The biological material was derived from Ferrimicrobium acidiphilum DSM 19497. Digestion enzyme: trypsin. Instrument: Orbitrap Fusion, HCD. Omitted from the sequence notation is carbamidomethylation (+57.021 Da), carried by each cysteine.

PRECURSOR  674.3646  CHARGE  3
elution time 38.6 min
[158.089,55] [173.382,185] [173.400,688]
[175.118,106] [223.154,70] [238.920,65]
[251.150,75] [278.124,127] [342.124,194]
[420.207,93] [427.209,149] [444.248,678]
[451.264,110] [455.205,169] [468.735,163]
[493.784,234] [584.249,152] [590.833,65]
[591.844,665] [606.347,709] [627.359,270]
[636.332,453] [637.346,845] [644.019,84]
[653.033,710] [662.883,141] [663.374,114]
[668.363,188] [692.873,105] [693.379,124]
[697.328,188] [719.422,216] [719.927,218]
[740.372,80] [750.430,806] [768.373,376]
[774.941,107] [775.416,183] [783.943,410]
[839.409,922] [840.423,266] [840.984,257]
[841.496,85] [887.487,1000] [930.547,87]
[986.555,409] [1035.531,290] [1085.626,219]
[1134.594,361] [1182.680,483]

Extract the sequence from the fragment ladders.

The precursor at m/z 674.3646, charge 3+, has a neutral mass of 2020.072 Da.

Reading the y ions from the C-terminus, with water plus a proton (19.018) as the start:
y1 175.118: +156.100 = R
y3 451.264: +276.146 = possibly L/I + Y (order not shown)
y4 637.346: +186.082 = W
y5 750.430: +113.084 = L/I
y6 887.487: +137.057 = H
y7 986.555: +99.068 = V
y8 1085.626: +99.071 = V
y9 1182.680: +97.054 = P
MH+ exceeds the last y ion by 838.40, corresponding to an unresolved gap

b ions, from the N-terminus, starting at a proton (1.007):
b 342.124: +341.117 = an unresolved gap
b 455.205: +113.081 = L/I
b 584.249: +129.044 = E
b 697.328: +113.079 = L/I
b 768.373: +71.045 = A
b 839.409: +71.036 = A
b 1035.531: +196.122 = possibly P + V (order not shown)
b 1134.594: +99.063 = V

Together the steps give {341.117}LELAAPVVHLW{276.146}R, with each open stretch written as its mass. Each L may be isoleucine.

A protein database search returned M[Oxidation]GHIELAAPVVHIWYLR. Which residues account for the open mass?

Gap 341.117 -> M[Oxidation]GH (341.116)
Gap 276.146 -> YL (276.147)
Its calculated mass is 2020.072 Da, and the precursor gives 2020.072.

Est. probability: 99%
Ion assignments: 175.118 y1 | 223.154 internal HI-CO | 251.150 internal HI | 278.124 b3-CH4SO | 342.124 b3 | 420.207 b8 2+ | 427.209 a4 | 444.248 y6 2+ | 451.264 y3 | 455.205 b4 | 468.735 b9 2+ | 493.784 y7 2+ | 584.249 b5 | 591.844 y9 2+ | 606.347 y15 3+ | 627.359 y10 2+ | 636.332 b12 2+ | 637.346 y4 | 653.033 precursor-CH4SO 3+ | 662.883 y11 2+ | 668.363 precursor-H2O 3+ | 692.873 b13 2+ | 693.379 b13 2+ M+1 | 697.328 b6 | 719.422 y12 2+ | 719.927 y12 2+ M+1 | 740.372 a7 | 750.430 y5 | 768.373 b7 | 774.941 y13-H2O 2+ | 783.943 y13 2+ | 839.409 b8 | 887.487 y6 | 986.555 y7 | 1035.531 b10 | 1085.626 y8 | 1134.594 b11 | 1182.680 y9